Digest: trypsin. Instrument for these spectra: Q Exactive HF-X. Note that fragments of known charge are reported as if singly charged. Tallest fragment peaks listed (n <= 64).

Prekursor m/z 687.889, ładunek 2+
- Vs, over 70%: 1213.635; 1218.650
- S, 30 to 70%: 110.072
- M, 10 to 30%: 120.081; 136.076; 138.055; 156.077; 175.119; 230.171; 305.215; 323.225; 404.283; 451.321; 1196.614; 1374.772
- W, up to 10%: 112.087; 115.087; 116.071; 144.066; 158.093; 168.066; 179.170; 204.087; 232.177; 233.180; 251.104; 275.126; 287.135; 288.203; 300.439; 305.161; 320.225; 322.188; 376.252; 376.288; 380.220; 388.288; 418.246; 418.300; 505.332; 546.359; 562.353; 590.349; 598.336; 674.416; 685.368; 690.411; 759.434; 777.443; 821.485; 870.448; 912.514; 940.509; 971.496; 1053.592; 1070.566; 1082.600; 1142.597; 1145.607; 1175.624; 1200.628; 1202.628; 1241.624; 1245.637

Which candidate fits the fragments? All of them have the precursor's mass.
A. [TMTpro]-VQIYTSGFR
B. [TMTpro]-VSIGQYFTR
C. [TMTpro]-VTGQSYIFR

C
Tally of matched b and y ions: 5 for A, 3 for B and 13 for C.

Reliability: 0.99
Fragment ions: 112.09: Imm-R-NH3, 120.08: Imm-F, 136.08: Imm-Y, 158.09: y1-NH3, 175.12: y1, 287.14: int(TGQ), 305.16: y2-NH3, 305.22: tag ion, 322.19: y2, 376.29: a1, 404.28: b1, 418.25: y3-NH3, 505.33: b2, 562.35: b3, 598.34: y4, 685.37: y5, 690.41: b4, 759.43: b5-H2O, 777.44: b5, 870.45: y7, 912.51: a6, 940.51: b6, 971.50: y8, 1053.59: b7, 1374.77: parent